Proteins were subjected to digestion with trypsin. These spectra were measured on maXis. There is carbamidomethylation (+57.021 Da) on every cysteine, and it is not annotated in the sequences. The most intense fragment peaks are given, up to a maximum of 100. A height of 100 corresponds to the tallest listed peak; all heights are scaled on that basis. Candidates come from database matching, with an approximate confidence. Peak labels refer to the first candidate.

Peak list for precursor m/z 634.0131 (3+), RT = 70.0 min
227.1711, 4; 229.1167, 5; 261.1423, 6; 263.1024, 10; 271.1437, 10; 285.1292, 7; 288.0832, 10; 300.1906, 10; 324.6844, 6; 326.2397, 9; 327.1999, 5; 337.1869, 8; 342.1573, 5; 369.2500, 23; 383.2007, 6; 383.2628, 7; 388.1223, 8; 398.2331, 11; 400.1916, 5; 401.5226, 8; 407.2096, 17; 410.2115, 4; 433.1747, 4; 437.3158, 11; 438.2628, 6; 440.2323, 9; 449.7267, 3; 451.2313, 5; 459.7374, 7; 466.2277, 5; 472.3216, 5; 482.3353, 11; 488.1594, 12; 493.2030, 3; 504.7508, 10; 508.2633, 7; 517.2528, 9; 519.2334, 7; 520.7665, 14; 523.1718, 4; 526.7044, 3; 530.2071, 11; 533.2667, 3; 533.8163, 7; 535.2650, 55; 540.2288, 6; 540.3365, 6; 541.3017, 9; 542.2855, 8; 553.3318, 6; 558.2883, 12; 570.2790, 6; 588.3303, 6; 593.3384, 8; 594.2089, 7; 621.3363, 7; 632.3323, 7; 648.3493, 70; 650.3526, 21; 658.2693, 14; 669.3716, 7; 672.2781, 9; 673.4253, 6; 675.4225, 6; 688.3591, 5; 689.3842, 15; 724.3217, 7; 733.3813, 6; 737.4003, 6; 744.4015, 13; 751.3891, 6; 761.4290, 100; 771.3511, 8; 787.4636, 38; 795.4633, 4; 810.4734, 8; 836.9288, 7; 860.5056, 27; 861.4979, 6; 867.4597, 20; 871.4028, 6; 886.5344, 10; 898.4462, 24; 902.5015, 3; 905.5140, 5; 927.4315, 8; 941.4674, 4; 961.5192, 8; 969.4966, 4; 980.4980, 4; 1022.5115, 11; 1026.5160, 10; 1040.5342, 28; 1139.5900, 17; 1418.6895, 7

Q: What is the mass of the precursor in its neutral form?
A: The value is 1899.017 Da, the product of (m/z − 1.00728) and 3.

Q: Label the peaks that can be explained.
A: 761.43 y6; 648.35 y5; 535.27 y4; 1040.53 b11; 860.51 y7; 898.45 b9; 369.25 b4; 407.21 y3; 1139.59 b12; 744.40 y6-NH3; 482.34 b5; 1022.51 b11-H2O; 288.08 internal N[+0.9840]GD; 517.25 y4-H2O; 383.26 internal IGVL; 1418.69 y13; 751.39 b8-H2O; 324.68 y5²⁺; 229.12 internal LN[+0.9840]; 969.50 b10

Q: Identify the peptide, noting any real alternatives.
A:
  VIGVLN[+0.9840]GDEAAVILQTMR, probability 0.95

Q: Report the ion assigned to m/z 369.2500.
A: Peak m/z 369.2500 -> b4: the first 4 residues (VIGV), charge 1+.